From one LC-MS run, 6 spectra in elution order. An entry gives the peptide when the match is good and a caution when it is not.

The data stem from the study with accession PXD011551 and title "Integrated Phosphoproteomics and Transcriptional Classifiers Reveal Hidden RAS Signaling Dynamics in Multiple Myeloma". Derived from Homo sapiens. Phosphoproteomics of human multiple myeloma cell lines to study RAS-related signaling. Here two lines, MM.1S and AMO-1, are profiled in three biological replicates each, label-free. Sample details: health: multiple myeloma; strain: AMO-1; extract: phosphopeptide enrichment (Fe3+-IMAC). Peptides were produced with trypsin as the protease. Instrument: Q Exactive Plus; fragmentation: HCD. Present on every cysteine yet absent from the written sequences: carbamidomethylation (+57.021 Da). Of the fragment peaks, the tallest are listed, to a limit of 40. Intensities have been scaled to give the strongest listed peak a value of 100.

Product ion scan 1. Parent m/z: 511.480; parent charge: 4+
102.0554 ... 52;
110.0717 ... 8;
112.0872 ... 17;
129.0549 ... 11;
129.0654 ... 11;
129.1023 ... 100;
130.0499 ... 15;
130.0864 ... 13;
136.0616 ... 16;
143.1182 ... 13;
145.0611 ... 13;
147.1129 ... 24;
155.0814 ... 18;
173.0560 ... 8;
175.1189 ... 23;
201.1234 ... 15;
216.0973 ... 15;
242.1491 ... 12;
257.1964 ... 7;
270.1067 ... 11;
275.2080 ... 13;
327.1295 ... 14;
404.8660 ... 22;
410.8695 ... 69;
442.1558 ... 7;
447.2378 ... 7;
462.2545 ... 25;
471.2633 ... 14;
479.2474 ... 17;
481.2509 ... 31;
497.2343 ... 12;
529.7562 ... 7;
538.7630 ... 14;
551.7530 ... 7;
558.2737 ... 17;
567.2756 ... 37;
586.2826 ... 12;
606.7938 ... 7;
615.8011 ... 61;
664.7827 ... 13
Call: AGLESGAEPGDGDS[Phospho]DTTKKK
How sure: 50%
Close rivals: AGLESGAEPGDGDSDT[Phospho]TKKK, probability 25%; AGLESGAEPGDGDSDTT[Phospho]KKK, probability 15%
Same sequence; the site is what is uncertain.
Annotation, taking the likeliest candidate:
102.0554 ... 52 = imm E;
110.0717 ... 8 = unassigned;
112.0872 ... 17 = unassigned;
129.0549 ... 11 = unassigned;
129.0654 ... 11 = b(2);
129.1023 ... 100 = y(1)-H2O;
130.0499 ... 15 = unassigned;
130.0864 ... 13 = y(1)-NH3;
136.0616 ... 16 = unassigned;
143.1182 ... 13 = unassigned;
145.0611 ... 13 = unassigned;
147.1129 ... 24 = y(1);
155.0814 ... 18 = unassigned;
173.0560 ... 8 = unassigned;
175.1189 ... 23 = unassigned;
201.1234 ... 15 = unassigned;
216.0973 ... 15 = internal SGA;
242.1491 ... 12 = b(3);
257.1964 ... 7 = y(2)-H2O;
270.1067 ... 11 = internal PGD;
275.2080 ... 13 = y(2);
327.1295 ... 14 = internal PGDG;
404.8660 ... 22 = unassigned;
410.8695 ... 69 = unassigned;
442.1558 ... 7 = internal PGDGD;
447.2378 ... 7 = unassigned;
462.2545 ... 25 = unassigned;
471.2633 ... 14 = unassigned;
479.2474 ... 17 = unassigned;
481.2509 ... 31 = y(9)-H3PO4++;
497.2343 ... 12 = b(6)-H2O;
529.7562 ... 7 = unassigned;
538.7630 ... 14 = y(10)-H3PO4++;
551.7530 ... 7 = unassigned;
558.2737 ... 17 = unassigned;
567.2756 ... 37 = y(11)-H3PO4++;
586.2826 ... 12 = b(7);
606.7938 ... 7 = unassigned;
615.8011 ... 61 = y(12)-H3PO4++;
664.7827 ... 13 = y(12)++

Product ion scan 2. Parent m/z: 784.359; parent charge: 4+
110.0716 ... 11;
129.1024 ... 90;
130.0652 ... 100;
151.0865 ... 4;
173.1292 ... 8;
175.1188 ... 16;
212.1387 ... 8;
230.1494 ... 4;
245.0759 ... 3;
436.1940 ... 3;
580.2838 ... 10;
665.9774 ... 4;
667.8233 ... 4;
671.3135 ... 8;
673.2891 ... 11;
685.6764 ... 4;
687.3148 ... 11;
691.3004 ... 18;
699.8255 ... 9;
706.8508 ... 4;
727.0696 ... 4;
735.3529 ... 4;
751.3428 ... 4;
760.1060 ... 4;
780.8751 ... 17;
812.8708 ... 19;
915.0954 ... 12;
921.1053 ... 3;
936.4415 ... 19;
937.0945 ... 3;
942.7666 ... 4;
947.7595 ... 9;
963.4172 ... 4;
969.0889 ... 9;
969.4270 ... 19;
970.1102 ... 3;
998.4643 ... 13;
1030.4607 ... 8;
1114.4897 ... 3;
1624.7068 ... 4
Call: KTPEGRAS[Phospho]PAPGSGHPEGPGAHLDM[Oxidation]NSLDR
How sure: 85%
Close rivals: none of these, probability 15%
Annotation:
110.0716 ... 11 = imm H;
129.1024 ... 90 = unassigned;
130.0652 ... 100 = unassigned;
151.0865 ... 4 = unassigned;
173.1292 ... 8 = unassigned;
175.1188 ... 16 = y(1);
212.1387 ... 8 = b(2)-H2O;
230.1494 ... 4 = b(2);
245.0759 ... 3 = unassigned;
436.1940 ... 3 = internal PGSGH;
580.2838 ... 10 = unassigned;
665.9774 ... 4 = unassigned;
667.8233 ... 4 = y(13)-CH4SO++;
671.3135 ... 8 = y(12)++;
673.2891 ... 11 = unassigned;
685.6764 ... 4 = unassigned;
687.3148 ... 11 = b(14)++;
691.3004 ... 18 = y(13)-NH3++;
699.8255 ... 9 = y(13)++;
706.8508 ... 4 = b(15)-H3PO4++;
727.0696 ... 4 = y(28)++++;
735.3529 ... 4 = unassigned;
751.3428 ... 4 = y(6);
760.1060 ... 4 = unassigned;
780.8751 ... 17 = y(15)-CH4SO++;
812.8708 ... 19 = y(15)++;
915.0954 ... 12 = unassigned;
921.1053 ... 3 = unassigned;
936.4415 ... 19 = unassigned;
937.0945 ... 3 = unassigned;
942.7666 ... 4 = unassigned;
947.7595 ... 9 = unassigned;
963.4172 ... 4 = unassigned;
969.0889 ... 9 = y(28)+++;
969.4270 ... 19 = y(28)+++ M+1;
970.1102 ... 3 = unassigned;
998.4643 ... 13 = y(20)-CH4SO++;
1030.4607 ... 8 = y(20)++;
1114.4897 ... 3 = y(22)++;
1624.7068 ... 4 = y(15)

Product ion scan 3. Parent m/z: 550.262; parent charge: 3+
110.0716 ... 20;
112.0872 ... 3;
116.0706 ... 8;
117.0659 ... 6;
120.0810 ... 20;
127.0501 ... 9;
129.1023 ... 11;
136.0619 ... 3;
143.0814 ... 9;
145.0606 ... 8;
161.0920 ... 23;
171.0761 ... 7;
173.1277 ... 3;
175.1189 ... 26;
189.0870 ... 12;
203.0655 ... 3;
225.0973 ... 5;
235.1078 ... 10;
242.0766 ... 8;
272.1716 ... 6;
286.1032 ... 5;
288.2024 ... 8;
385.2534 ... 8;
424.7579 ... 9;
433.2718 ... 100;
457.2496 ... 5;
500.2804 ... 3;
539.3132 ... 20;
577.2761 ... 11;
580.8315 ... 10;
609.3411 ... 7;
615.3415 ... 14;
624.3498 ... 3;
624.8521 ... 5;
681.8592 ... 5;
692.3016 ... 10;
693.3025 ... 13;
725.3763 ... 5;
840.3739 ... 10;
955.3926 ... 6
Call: TSDST[Phospho]PDPQRVPLR
How sure: 95%
Annotation:
110.0716 ... 20 = unassigned;
112.0872 ... 3 = imm R-NH3;
116.0706 ... 8 = unassigned;
117.0659 ... 6 = unassigned;
120.0810 ... 20 = unassigned;
127.0501 ... 9 = unassigned;
129.1023 ... 11 = unassigned;
136.0619 ... 3 = unassigned;
143.0814 ... 9 = unassigned;
145.0606 ... 8 = unassigned;
161.0920 ... 23 = a(2);
171.0761 ... 7 = b(2)-H2O;
173.1277 ... 3 = unassigned;
175.1189 ... 26 = y(1);
189.0870 ... 12 = b(2);
203.0655 ... 3 = internal SD;
225.0973 ... 5 = unassigned;
235.1078 ... 10 = unassigned;
242.0766 ... 8 = unassigned;
272.1716 ... 6 = unassigned;
286.1032 ... 5 = b(3)-H2O;
288.2024 ... 8 = y(2);
385.2534 ... 8 = y(3);
424.7579 ... 9 = y(7)-NH3++;
433.2718 ... 100 = y(7)++;
457.2496 ... 5 = unassigned;
500.2804 ... 3 = unassigned;
539.3132 ... 20 = y(9)++;
577.2761 ... 11 = unassigned;
580.8315 ... 10 = y(10)-H3PO4++;
609.3411 ... 7 = unassigned;
615.3415 ... 14 = unassigned;
624.3498 ... 3 = y(11)-H3PO4++;
624.8521 ... 5 = unassigned;
681.8592 ... 5 = y(12)-H3PO4++;
692.3016 ... 10 = unassigned;
693.3025 ... 13 = unassigned;
725.3763 ... 5 = y(13)-H3PO4++;
840.3739 ... 10 = unassigned;
955.3926 ... 6 = unassigned

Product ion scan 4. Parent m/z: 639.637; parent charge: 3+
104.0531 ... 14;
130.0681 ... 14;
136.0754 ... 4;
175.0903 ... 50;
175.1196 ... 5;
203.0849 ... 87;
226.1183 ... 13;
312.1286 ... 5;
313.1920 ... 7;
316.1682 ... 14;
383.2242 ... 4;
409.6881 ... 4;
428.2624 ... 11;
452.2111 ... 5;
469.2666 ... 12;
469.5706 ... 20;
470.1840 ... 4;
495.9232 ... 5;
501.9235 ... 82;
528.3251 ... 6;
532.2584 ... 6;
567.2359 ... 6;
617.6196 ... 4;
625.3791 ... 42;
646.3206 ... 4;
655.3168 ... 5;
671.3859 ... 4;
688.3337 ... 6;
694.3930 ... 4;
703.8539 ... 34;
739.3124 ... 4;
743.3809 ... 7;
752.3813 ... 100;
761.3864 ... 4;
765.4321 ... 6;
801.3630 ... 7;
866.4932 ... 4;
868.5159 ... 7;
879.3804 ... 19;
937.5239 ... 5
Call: MALPPQEDATAS[Phospho]PPRQK
How sure: 98%
Annotation:
104.0531 ... 14 = imm M;
130.0681 ... 14 = unassigned;
136.0754 ... 4 = unassigned;
175.0903 ... 50 = a(2);
175.1196 ... 5 = unassigned;
203.0849 ... 87 = b(2);
226.1183 ... 13 = internal PQ;
312.1286 ... 5 = unassigned;
313.1920 ... 7 = y(5)++;
316.1682 ... 14 = b(3);
383.2242 ... 4 = y(7)-H3PO4++;
409.6881 ... 4 = unassigned;
428.2624 ... 11 = unassigned;
452.2111 ... 5 = internal PPQE;
469.2666 ... 12 = y(9)-H3PO4++;
469.5706 ... 20 = unassigned;
470.1840 ... 4 = internal PQED;
495.9232 ... 5 = unassigned;
501.9235 ... 82 = unassigned;
528.3251 ... 6 = y(4);
532.2584 ... 6 = unassigned;
567.2359 ... 6 = internal PPQED;
617.6196 ... 4 = unassigned;
625.3791 ... 42 = y(5);
646.3206 ... 4 = unassigned;
655.3168 ... 5 = unassigned;
671.3859 ... 4 = unassigned;
688.3337 ... 6 = unassigned;
694.3930 ... 4 = y(6)-H3PO4;
703.8539 ... 34 = y(13)-H3PO4++;
739.3124 ... 4 = unassigned;
743.3809 ... 7 = unassigned;
752.3813 ... 100 = y(14)-H3PO4++;
761.3864 ... 4 = unassigned;
765.4321 ... 6 = y(7)-H3PO4;
801.3630 ... 7 = y(14)++;
866.4932 ... 4 = unassigned;
868.5159 ... 7 = unassigned;
879.3804 ... 19 = unassigned;
937.5239 ... 5 = y(9)-H3PO4

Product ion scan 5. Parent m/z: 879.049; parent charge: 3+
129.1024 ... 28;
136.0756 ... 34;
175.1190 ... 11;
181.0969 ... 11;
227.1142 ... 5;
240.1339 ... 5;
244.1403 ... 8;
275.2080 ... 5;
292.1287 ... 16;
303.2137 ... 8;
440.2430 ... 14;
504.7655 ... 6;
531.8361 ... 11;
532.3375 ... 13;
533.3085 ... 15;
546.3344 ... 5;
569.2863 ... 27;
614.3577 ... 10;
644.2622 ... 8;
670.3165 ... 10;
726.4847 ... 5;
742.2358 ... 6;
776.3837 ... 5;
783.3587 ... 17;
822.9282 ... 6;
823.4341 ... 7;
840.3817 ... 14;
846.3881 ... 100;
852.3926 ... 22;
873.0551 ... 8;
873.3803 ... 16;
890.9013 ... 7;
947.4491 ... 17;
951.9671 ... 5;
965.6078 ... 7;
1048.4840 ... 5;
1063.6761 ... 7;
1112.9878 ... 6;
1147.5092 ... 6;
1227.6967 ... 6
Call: SRS[Phospho]ESDLSQPESDEEGYALSGRR
How sure: 90%
Close rivals: SRSES[Phospho]DLSQPESDEEGYALSGRR, probability 10%
Same sequence; the site is what is uncertain.
Annotation, taking the likeliest candidate:
129.1024 ... 28 = unassigned;
136.0756 ... 34 = imm Y;
175.1190 ... 11 = y(1);
181.0969 ... 11 = unassigned;
227.1142 ... 5 = b(2)-NH3;
240.1339 ... 5 = unassigned;
244.1403 ... 8 = b(2);
275.2080 ... 5 = unassigned;
292.1287 ... 16 = internal GYA;
303.2137 ... 8 = unassigned;
440.2430 ... 14 = y(8)++;
504.7655 ... 6 = y(9)++;
531.8361 ... 11 = unassigned;
532.3375 ... 13 = unassigned;
533.3085 ... 15 = unassigned;
546.3344 ... 5 = unassigned;
569.2863 ... 27 = y(10)++;
614.3577 ... 10 = unassigned;
644.2622 ... 8 = b(6)-H3PO4;
670.3165 ... 10 = y(12)++;
726.4847 ... 5 = unassigned;
742.2358 ... 6 = b(6);
776.3837 ... 5 = unassigned;
783.3587 ... 17 = y(14)++;
822.9282 ... 6 = unassigned;
823.4341 ... 7 = unassigned;
840.3817 ... 14 = unassigned;
846.3881 ... 100 = parent-H3PO4+++;
852.3926 ... 22 = unassigned;
873.0551 ... 8 = parent-H2O+++;
873.3803 ... 16 = parent-NH3+++;
890.9013 ... 7 = y(16)++;
947.4491 ... 17 = y(17)++;
951.9671 ... 5 = unassigned;
965.6078 ... 7 = unassigned;
1048.4840 ... 5 = y(19)++;
1063.6761 ... 7 = unassigned;
1112.9878 ... 6 = y(20)++;
1147.5092 ... 6 = y(21)-H3PO4++;
1227.6967 ... 6 = unassigned

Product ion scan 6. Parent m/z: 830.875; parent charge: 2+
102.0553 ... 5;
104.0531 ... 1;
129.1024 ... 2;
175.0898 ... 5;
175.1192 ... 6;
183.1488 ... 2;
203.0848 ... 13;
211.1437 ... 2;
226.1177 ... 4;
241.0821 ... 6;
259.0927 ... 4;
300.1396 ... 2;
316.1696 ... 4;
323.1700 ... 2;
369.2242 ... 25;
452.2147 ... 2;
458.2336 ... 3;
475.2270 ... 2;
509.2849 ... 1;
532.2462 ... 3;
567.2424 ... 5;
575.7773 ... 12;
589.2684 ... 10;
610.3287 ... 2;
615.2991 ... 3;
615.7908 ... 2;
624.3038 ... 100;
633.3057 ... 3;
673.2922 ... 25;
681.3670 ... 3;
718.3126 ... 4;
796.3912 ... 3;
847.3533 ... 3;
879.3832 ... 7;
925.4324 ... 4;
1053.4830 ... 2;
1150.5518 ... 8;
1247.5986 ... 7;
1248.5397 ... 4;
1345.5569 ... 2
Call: MALPPQEDATAS[Phospho]PPR
How sure: 95%
Annotation:
102.0553 ... 5 = imm E;
104.0531 ... 1 = imm M;
129.1024 ... 2 = unassigned;
175.0898 ... 5 = a(2);
175.1192 ... 6 = y(1);
183.1488 ... 2 = internal LP-CO;
203.0848 ... 13 = b(2);
211.1437 ... 2 = internal LP;
226.1177 ... 4 = internal PQ;
241.0821 ... 6 = unassigned;
259.0927 ... 4 = unassigned;
300.1396 ... 2 = unassigned;
316.1696 ... 4 = b(3);
323.1700 ... 2 = internal PPQ;
369.2242 ... 25 = y(3);
452.2147 ... 2 = internal PPQE;
458.2336 ... 3 = unassigned;
475.2270 ... 2 = unassigned;
509.2849 ... 1 = y(5)-H3PO4;
532.2462 ... 3 = unassigned;
567.2424 ... 5 = internal PPQED;
575.7773 ... 12 = y(11)-H3PO4++;
589.2684 ... 10 = unassigned;
610.3287 ... 2 = y(6)-H3PO4;
615.2991 ... 3 = unassigned;
615.7908 ... 2 = unassigned;
624.3038 ... 100 = y(12)-H3PO4++;
633.3057 ... 3 = unassigned;
673.2922 ... 25 = y(12)++;
681.3670 ... 3 = y(7)-H3PO4;
718.3126 ... 4 = unassigned;
796.3912 ... 3 = y(8)-H3PO4;
847.3533 ... 3 = unassigned;
879.3832 ... 7 = unassigned;
925.4324 ... 4 = y(9)-H3PO4;
1053.4830 ... 2 = unassigned;
1150.5518 ... 8 = y(11)-H3PO4;
1247.5986 ... 7 = y(12)-H3PO4;
1248.5397 ... 4 = unassigned;
1345.5569 ... 2 = unassigned